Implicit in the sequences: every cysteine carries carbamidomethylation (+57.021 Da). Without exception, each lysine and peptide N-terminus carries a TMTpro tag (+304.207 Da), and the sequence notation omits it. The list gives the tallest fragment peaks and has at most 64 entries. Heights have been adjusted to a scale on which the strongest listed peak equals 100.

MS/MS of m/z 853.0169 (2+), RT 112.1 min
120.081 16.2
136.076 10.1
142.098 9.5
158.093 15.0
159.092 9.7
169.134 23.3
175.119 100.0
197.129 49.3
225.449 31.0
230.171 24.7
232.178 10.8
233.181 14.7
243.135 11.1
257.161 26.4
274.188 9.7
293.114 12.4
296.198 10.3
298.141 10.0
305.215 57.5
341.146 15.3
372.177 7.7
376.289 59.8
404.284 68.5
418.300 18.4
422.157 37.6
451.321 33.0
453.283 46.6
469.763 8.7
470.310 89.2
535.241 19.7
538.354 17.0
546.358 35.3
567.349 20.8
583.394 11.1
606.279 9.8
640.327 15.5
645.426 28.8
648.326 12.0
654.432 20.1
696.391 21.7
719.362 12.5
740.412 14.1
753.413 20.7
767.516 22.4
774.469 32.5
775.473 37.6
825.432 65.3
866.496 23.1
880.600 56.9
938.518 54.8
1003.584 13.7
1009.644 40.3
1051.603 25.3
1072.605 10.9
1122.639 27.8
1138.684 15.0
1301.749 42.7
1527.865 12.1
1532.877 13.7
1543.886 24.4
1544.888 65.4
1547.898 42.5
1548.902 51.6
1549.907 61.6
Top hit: VYEELLAIPVVR
Confidence: confident, 99%
Matched intensity: 59%; Cleavages seen: 10 of 11; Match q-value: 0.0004; Protein: Bifunctional glutamate/proline--tRNA ligase (Eprs1, A0A8I6GJ92); Organism: Rattus norvegicus; Residues whose order the peaks leave open: P9-V10
Peaks accounted for: imm(Y) at 136.076, y1-NH3 at 158.093, PV-CO internal at 169.134, y1 at 175.119, PV internal at 197.129, EL internal at 243.135, y2-NH3 at 257.161, y2 at 274.188, YE internal at 293.114, PVV internal at 296.198, whole tag at 305.215, EEL internal at 372.177, a1 at 376.289, b1 at 404.284, YEE internal at 422.157, y4-NH3 at 453.283, y4 at 470.310, YEEL internal at 535.241, b2 at 567.349, y5 at 583.394, y6 at 654.432, b3 at 696.391, y7 at 767.516, b4 at 825.432, y8 at 880.600, b5 at 938.518, y9 at 1009.644, b6 at 1051.603, b7 at 1122.639, y10 at 1138.684, y11 at 1301.749

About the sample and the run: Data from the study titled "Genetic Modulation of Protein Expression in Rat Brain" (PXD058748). The analysed material came from Rattus norvegicus. Conditions of this sample: material: whole brain. Protease: trypsin. Instrument: Orbitrap Fusion (fragmentation by HCD).